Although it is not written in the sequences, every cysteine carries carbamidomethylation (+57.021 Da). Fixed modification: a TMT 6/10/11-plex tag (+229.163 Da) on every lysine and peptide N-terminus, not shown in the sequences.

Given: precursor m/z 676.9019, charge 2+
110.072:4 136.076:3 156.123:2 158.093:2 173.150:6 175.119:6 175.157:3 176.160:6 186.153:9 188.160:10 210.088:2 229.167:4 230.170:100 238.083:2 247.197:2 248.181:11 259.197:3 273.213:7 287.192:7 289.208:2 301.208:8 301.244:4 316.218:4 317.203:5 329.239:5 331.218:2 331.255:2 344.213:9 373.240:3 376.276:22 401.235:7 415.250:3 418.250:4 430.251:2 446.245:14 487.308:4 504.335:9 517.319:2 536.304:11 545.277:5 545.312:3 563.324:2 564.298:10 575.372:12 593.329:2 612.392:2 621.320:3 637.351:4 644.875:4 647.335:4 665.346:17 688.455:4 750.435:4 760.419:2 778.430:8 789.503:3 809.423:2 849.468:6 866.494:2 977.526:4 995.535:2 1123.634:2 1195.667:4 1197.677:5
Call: GGGYTLAQK [99%]
Calculated monoisotopic mass: 1351.7865 Da; Precursor mass error: +2.0 ppm; Observed mass: 1351.789 Da; Stretches of unproven order: none
Fragment ions:
376.276 → y1+
504.335 → y2+
575.372 → y3+
688.455 → y4+
789.503 → y5+
287.192 → b1+
344.213 → b2+
401.235 → b3+
564.298 → b4+
665.346 → b5+
778.430 → b6+
849.468 → b7+
977.526 → b8+
487.308 → y2-NH3+
647.335 → b5-H2O+
760.419 → b6-H2O+
259.197 → a1+
316.218 → a2+
373.240 → a3+
536.304 → a4+
637.351 → a5+
750.435 → a6+
136.076 → imm Y
230.170 → cleaved tag

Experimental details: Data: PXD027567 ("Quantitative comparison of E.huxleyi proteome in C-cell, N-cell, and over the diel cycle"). Sample from Emiliania huxleyi. Digestion was done with trypsin. Which instrument and fragmentation? Q Exactive HF and HCD.